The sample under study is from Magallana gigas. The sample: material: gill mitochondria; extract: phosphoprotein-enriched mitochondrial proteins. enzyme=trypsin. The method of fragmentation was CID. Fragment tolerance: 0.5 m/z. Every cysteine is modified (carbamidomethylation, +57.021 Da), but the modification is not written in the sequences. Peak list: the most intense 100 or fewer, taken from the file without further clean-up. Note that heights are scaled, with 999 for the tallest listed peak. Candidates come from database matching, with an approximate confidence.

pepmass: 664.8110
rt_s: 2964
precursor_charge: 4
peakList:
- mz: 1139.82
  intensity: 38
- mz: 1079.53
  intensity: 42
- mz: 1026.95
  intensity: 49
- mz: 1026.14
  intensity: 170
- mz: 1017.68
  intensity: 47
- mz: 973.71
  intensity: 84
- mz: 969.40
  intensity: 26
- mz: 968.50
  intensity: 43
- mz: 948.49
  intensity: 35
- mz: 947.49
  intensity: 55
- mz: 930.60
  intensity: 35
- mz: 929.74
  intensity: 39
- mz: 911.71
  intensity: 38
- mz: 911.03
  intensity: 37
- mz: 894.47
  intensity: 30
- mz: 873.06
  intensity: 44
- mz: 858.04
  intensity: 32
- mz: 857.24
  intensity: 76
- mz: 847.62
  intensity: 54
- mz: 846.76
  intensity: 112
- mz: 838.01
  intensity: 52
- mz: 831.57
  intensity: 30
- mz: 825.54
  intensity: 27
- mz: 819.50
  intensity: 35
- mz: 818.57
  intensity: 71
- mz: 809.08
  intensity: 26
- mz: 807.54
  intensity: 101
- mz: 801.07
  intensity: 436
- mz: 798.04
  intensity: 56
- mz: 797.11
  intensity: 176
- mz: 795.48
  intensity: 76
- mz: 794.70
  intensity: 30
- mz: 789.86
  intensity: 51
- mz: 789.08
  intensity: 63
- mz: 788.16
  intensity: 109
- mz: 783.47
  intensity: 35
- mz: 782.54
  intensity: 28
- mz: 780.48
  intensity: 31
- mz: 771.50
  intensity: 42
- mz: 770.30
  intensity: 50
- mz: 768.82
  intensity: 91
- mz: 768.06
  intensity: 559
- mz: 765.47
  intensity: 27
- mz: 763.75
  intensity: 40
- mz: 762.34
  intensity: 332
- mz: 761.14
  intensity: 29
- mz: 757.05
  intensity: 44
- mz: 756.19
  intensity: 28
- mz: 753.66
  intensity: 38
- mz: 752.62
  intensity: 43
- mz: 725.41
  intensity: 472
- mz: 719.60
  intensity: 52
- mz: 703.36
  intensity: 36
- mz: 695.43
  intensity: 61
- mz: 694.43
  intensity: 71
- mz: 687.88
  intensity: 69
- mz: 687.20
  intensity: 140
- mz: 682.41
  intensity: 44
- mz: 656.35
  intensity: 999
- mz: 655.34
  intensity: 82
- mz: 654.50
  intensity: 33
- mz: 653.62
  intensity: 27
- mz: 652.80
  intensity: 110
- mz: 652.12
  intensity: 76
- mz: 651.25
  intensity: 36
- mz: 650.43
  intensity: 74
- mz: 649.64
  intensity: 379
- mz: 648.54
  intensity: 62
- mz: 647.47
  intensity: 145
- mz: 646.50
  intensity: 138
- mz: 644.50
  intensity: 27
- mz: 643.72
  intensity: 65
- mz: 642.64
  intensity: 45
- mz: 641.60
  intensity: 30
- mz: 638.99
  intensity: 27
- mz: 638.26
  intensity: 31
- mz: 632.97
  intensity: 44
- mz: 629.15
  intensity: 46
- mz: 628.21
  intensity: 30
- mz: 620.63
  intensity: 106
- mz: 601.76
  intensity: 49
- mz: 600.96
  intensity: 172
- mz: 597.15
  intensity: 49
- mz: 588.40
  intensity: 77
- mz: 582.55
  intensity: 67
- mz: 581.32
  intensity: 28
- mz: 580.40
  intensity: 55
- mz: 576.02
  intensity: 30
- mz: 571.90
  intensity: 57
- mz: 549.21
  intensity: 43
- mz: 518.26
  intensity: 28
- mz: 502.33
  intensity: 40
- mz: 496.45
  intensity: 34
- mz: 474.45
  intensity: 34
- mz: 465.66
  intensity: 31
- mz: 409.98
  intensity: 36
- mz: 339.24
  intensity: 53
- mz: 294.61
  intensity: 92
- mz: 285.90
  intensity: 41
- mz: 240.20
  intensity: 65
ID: QQVQNLSNMSHNASAVEDDPEKSK (confident, 99%)
Precursor mass error: -1.7 ppm
Backbone bonds with an ion: 10 of 23
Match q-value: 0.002
Neutral mass: 2655.215 Da
Matched peaks: 294.61 y5++, 588.40 y5, 620.63 y17+++, 649.64 y18+++, 687.20 y19+++, 703.36 y6, 725.41 y20+++, 768.06 y21+++, 797.11 b15-H2O++, 801.07 y22+++, 807.54 y15++, 846.76 b16-H2O++ or b16-NH3++, 947.49 y8, 948.49 y8 M+1, 973.71 y18++, 1026.14 b19-H2O++